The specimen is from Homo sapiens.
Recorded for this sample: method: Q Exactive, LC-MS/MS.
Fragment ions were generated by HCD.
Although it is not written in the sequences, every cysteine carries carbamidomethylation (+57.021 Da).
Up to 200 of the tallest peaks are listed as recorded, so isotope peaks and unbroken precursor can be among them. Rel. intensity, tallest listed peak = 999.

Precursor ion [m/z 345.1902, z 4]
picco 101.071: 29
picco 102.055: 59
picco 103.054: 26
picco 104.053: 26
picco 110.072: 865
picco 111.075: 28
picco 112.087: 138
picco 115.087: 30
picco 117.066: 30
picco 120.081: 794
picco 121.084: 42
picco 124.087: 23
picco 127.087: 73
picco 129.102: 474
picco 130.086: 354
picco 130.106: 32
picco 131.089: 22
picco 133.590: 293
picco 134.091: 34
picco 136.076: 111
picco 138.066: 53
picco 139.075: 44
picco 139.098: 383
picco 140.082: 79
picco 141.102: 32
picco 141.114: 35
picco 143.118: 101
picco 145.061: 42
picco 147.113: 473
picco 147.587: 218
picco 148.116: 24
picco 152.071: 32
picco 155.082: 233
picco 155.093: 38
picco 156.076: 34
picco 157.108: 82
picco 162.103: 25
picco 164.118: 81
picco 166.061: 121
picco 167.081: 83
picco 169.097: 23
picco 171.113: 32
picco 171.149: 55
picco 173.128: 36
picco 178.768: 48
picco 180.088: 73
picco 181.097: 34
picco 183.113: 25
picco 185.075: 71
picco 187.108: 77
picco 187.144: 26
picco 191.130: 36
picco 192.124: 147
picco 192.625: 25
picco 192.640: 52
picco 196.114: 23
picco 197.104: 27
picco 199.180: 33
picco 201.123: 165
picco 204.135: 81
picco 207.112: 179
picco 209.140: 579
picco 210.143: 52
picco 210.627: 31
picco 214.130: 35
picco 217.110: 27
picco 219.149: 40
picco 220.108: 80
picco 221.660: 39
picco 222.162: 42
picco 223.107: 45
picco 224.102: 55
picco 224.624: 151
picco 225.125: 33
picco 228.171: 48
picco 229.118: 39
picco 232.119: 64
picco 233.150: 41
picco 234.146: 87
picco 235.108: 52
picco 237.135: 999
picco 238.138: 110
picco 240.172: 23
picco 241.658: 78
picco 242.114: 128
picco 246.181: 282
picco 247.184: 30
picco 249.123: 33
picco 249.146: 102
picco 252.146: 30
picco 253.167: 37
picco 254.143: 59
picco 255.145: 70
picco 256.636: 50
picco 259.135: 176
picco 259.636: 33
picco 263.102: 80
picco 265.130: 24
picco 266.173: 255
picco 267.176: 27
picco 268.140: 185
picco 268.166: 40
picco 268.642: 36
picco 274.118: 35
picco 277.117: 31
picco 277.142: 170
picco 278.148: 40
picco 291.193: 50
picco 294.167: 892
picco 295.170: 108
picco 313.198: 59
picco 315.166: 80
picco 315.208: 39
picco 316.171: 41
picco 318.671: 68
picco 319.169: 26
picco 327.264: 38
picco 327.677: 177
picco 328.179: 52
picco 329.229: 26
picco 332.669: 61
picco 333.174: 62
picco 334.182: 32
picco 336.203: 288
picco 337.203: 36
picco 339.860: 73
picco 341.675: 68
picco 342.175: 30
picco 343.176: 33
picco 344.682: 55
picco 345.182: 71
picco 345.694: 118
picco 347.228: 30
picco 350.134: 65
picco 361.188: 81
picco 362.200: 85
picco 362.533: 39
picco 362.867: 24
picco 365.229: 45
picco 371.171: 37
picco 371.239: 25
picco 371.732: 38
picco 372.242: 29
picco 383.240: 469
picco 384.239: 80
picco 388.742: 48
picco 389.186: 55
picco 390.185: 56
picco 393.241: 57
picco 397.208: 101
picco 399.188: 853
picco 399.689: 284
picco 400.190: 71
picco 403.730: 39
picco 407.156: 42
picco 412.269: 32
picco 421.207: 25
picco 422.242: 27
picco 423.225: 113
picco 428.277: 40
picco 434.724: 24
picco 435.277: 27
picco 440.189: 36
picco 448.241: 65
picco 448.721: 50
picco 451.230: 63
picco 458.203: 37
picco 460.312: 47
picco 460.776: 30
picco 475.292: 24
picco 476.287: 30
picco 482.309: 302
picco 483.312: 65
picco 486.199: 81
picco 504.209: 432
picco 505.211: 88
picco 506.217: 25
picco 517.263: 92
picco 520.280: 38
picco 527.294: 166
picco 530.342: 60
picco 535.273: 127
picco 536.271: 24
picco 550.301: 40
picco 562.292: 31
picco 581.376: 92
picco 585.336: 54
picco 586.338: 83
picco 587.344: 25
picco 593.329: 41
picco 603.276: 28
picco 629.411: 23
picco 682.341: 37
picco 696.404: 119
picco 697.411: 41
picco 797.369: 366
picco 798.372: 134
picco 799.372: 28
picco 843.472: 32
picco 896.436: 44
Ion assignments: {"147.113": "y1", "246.181": "y2", "383.240": "y3", "192.124": "y3^2+", "482.309": "y4", "241.658": "y4^2+", "581.376": "y5", "291.193": "y5^2+", "696.404": "y6", "843.472": "y7", "422.242": "y7^2+", "362.200": "y10^3+", "294.167": "b2", "147.587": "b2^2+", "196.114": "b3^2+", "448.241": "b4", "224.624": "b4^2+", "535.273": "b5", "268.140": "b5^2+", "682.341": "b6", "341.675": "b6^2+", "797.369": "b7", "399.188": "b7^2+", "896.436": "b8", "448.721": "b8^2+", "129.102": "y1-H2O", "130.086": "y1-NH3", "228.171": "y2-H2O", "365.229": "y3-H2O", "277.142": "b2-NH3", "139.075": "b2-NH3^2+", "187.108": "b3-H2O^2+", "517.263": "b5-H2O", "259.135": "b5-H2O^2+", "332.669": "b6-H2O^2+", "390.185": "b7-H2O^2+", "266.173": "a2", "117.066": "GS-CO internal", "127.087": "PG-CO internal", "145.061": "GS internal", "155.082": "PG internal", "207.112": "SF-CO internal", "209.140": "VH-CO internal", "224.102": "PGS-H2O internal", "235.108": "SF internal", "237.135": "VH internal", "242.114": "PGS internal", "263.102": "FD internal", "336.203": "VVH internal", "350.134": "SFD internal", "407.156": "GSFD internal", "451.230": "DVVH internal", "504.209": "PGSFD internal", "603.276": "PGSFDV internal", "110.072": "H immonium", "112.087": "R-NH3 immonium", "120.081": "F immonium", "111.075": "H immonium 13C", "121.084": "F immonium 13C", "130.106": "y1-H2O 13C", "131.089": "y1-NH3 13C", "148.116": "y1 13C", "192.625": "y3^2+ 13C", "210.143": "VH-CO internal 13C", "225.125": "b4^2+ 13C", "238.138": "VH internal 13C", "247.184": "y2 13C", "259.636": "b5-H2O^2+ 13C", "267.176": "a2 13C", "268.642": "b5^2+ 13C", "278.148": "b2-NH3 13C", "295.170": "b2 13C", "342.175": "b6^2+ 13C", "362.533": "y10^3+ 13C", "362.867": "y10^3+ 13C2", "399.689": "b7^2+ 13C", "400.190": "b7^2+ 13C2", "483.312": "y4 13C", "505.211": "PGSFD internal 13C", "506.217": "PGSFD internal 13C2", "697.411": "y6 13C", "798.372": "b7 13C", "799.372": "b7 13C2"}
Peptide call: RHPGSFDVVHVK
Est. probability: 99%
Modifications: none
Formula: C62H96N20O16
Calculated monoisotopic mass: 1376.7313 Da
Bonds covered: 10 of 11
Residues whose order the peaks leave open: R1-H2